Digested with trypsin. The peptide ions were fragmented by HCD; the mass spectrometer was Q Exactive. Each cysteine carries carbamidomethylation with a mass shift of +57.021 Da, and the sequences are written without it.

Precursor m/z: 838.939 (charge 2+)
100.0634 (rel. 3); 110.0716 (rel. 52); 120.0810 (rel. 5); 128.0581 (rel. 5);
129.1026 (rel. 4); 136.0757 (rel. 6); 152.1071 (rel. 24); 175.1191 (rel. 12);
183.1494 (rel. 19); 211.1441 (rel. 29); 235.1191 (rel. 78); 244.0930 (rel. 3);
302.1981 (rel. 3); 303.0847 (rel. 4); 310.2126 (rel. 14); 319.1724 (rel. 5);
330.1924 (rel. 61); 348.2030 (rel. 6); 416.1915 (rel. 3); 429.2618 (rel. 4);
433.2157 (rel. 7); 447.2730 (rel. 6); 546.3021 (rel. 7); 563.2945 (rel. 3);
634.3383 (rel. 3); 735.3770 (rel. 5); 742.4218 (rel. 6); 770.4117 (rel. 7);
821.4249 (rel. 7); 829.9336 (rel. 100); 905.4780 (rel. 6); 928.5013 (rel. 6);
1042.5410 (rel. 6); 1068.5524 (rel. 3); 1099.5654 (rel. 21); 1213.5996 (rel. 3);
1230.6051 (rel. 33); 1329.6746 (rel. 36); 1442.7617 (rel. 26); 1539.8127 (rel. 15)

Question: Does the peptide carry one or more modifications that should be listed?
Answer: Yes, the peptide carries crotonylation on K9.

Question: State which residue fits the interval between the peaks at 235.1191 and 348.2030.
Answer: A residue mass of 113.0841, that of leucine or isoleucine (L/I), matches the observed gap of 113.0839.

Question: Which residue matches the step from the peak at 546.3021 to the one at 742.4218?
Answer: Peak-to-peak difference 196.1197; matches lysine (K) with crotonylation, residue mass 196.1212.

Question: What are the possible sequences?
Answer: {"HPLVMGNWK[Crotonyl]LNGSR": "99%"}

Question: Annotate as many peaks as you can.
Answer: 175.1191 [y1 +R]; 319.1724 [y3 +GS]; 433.2157 [y4 +N]; 546.3021 [y5 +L]; 742.4218 [y6 +K[Crotonyl]]; 928.5013 [y7 +W]; 1042.5410 [y8 +N]; 1099.5654 [y9 +G]; 1230.6051 [y10 +M]; 1329.6746 [y11 +V]; 1442.7617 [y12 +L]; 1539.8127 [y13 +P]; 770.4117 [y13(2+)]; 235.1191 [b2 +HP]; 348.2030 [b3 +L]; 447.2730 [b4 +V]; 416.1915 [y4-NH3]; 330.1924 [b3-H2O]; 429.2618 [b4-H2O]; 829.9336 [prec-H2O(2+)]; 183.1494 [PL-CO internal]; 211.1441 [PL internal]; 310.2126 [K[Crotonyl]L internal]; 110.0716 [immonium H]

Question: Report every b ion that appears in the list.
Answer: b2, b3 and b4.

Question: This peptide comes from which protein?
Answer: Triosephosphate isomerase (tpiA, P0A860), residues 3 to 16.

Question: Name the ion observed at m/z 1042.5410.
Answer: That's y8 at m/z 1042.5410, in other words the last 8 residues (NWKLNGSR), charge 1+.

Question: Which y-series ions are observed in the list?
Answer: y1, y3, y4, y5, y6, y7, y8, y9, y10, y11, y12 and y13.